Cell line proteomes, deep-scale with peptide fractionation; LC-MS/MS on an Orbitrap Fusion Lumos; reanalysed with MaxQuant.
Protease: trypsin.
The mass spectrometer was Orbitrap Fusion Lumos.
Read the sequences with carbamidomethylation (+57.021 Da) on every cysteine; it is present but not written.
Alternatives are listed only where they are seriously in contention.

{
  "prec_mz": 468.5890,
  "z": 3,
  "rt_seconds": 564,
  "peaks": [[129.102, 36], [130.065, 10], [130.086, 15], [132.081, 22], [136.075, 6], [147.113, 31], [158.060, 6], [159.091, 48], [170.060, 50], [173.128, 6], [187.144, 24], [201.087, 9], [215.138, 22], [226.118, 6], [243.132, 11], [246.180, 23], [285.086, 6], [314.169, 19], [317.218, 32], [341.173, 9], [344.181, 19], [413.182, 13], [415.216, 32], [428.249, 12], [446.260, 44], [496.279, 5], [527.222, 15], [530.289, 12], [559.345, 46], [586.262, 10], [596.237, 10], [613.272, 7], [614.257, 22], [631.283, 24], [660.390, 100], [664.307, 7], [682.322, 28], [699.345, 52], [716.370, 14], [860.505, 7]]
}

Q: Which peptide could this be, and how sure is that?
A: {"WDKNSLTLEAVK": "secure"}

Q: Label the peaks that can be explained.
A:
660.390 → y(6)
159.091 → immonium W
559.345 → y(5)
446.260 → y(4)
129.102 → y(1)-H2O
317.218 → y(3)
415.216 → internal TLEA
147.113 → y(1)
631.283 → b(5)
187.144 → internal LT-CO
246.180 → y(2)
215.138 → internal LT
614.257 → b(5)-NH3
344.181 → internal TLE
314.169 → internal LEA
527.222 → b(4)-NH3
130.086 → y(1)-NH3
413.182 → b(3)-NH3
428.249 → y(4)-H2O
243.132 → internal LE
201.087 → internal EA
613.272 → b(5)-H2O
860.505 → y(8)

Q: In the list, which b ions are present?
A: b5.

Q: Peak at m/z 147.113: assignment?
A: Identity of m/z 147.113: y(1) - the last residue (K), charge 1+.

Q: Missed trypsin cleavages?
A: Number missed: 1, directly after K3.

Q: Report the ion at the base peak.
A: That peak, m/z 660.390, is y(6): the last 6 residues (TLEAVK), charge 1+.